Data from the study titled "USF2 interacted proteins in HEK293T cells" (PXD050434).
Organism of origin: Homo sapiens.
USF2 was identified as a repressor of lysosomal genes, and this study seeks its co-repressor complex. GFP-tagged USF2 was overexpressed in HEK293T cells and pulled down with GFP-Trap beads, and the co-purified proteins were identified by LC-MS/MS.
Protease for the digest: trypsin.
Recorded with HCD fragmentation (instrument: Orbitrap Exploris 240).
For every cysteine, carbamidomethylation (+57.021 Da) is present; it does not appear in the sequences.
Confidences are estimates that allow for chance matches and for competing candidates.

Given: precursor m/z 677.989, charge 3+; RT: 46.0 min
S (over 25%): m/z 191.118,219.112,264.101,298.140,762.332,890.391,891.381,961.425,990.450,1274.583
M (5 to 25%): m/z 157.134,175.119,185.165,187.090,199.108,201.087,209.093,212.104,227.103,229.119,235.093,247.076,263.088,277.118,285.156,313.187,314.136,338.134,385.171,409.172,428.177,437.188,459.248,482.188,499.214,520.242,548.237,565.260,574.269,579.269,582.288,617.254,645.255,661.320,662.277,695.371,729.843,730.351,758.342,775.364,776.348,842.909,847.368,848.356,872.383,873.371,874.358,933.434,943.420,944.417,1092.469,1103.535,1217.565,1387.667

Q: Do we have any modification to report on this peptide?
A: No, none to report.

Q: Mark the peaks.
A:
y1	175.119
a2	191.118
b2	219.112
internal LGN	285.156
internal PEA	298.140
y7-H2O^2	437.188
y3	459.248
y4	574.269
internal PEALGN	582.288
y6	762.332
y15^2	842.909
y7-H2O	873.371
y7-NH3	874.358
y7	891.381
y8	990.450
y9	1103.535
y10	1217.565
y11	1274.583
y12	1387.667

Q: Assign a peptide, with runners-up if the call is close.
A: AFEPEALGNLVEGMDFHR - 0.99

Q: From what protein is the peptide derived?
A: Calcium/calmodulin-dependent protein kinase type II subunit delta (CAMK2D, Q13557), residues 379 to 396.

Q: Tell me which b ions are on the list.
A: b2.